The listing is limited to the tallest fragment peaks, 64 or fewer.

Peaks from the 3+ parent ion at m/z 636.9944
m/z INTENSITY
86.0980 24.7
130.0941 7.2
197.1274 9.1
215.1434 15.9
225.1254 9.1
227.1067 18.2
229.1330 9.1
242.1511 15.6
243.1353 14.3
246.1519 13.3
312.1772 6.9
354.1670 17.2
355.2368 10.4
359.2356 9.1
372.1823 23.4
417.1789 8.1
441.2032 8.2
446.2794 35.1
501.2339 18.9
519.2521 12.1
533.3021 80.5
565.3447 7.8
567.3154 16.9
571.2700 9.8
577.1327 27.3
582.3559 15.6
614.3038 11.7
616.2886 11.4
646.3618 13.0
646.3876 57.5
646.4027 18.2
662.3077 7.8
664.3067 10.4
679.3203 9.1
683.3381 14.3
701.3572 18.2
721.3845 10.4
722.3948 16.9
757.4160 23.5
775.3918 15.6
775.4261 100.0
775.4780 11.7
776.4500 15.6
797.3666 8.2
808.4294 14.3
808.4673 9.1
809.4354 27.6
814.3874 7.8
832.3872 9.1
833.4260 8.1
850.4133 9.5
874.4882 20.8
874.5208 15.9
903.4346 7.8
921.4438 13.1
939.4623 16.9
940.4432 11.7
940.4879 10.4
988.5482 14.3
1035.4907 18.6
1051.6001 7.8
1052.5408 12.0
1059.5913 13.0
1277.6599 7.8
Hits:
- ELEFLSMANVELSSLAR - 0.99
Formula: C83H137N21O28S; Calculated monoisotopic mass: 1907.9663 Da; Mass error: -2.6 ppm; Intensity explained: 56%; Bonds covered: 13 of 16; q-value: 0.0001; Species: Homo sapiens; Residues the ladder does not order: E1-L2, S6-M7, A16-R17
Marked peaks:
- y2+, 246.1519
- y3+, 359.2356
- y4+, 446.2794
- y5+, 533.3021
- y6+, 646.3876
- y7+, 775.4261
- y8+, 874.4882
- y9+, 988.5482
- y10+, 1059.5913
- y12+, 1277.6599
- b2+, 243.1353
- b3+, 372.1823
- b4+, 519.2521
- b7+, 850.4133
- b8+, 921.4438
- b9+, 1035.4907
- y2-NH3+, 229.1330
- y7-H2O+, 757.4160
- b2-H2O+, 225.1254
- b3-H2O+, 354.1670
- b4-H2O+, 501.2339
- b6-H2O+, 701.3572
- b7-H2O+, 832.3872
- b8-H2O+, 903.4346
- a2+, 215.1434
- immonium L/I, 86.0980

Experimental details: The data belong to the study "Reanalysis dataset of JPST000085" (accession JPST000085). The sample was obtained from Homo sapiens. Experimental condition: strain: 585A1 induced pluripotent stem cell line; material: cells. Digestion of the proteins employed trypsin. The mass spectrometer used for acquisition was TripleTOF 5600.